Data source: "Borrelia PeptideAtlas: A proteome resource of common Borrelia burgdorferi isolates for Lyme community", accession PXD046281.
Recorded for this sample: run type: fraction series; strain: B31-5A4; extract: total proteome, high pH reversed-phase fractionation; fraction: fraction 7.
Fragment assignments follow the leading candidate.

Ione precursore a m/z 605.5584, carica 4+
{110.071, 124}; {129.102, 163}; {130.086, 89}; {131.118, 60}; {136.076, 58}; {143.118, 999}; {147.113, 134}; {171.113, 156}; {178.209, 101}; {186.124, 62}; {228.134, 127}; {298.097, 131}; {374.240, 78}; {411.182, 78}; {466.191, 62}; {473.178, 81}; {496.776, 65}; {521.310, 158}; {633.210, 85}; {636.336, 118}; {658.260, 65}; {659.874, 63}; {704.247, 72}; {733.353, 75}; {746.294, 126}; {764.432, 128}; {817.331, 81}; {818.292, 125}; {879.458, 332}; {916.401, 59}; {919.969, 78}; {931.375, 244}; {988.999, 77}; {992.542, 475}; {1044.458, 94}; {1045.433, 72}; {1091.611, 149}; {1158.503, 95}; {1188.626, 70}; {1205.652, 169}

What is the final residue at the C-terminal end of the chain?
K, that is, lysine.

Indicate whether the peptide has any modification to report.
Yes, report carbamidomethylation on C4.

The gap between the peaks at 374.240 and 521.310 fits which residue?
With a residue mass of 147.068, phenylalanine (F) matches the gap of 147.070.

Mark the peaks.
y1 +K	147.113
y3 +NL	374.240
y4 +F	521.310
y5 +D	636.336
y6 +K	764.432
y7 +D	879.458
y8 +L	992.542
y8^2+	496.776
y9 +V	1091.611
y10 +N	1205.652
y11^2+ +L	659.874
y16^2+	919.969
b2 +GL	171.113
b8	916.401
y1-H2O	129.102
y1-NH3	130.086
y10-NH3	1188.626
a2	143.118
internal NL	228.134
internal C[Carbamidomethyl]H	298.097
internal IC[Carbamidomethyl]H	411.182
internal HGYD	473.178
immonium H	110.071
immonium Y	136.076

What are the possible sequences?
GLIC[Carbamidomethyl]HGYDANLNVLDKDFNLK (confidence 0.99)

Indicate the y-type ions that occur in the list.
y1, y3, y4, y5, y6, y7, y8, y9, y10, y11 and y16.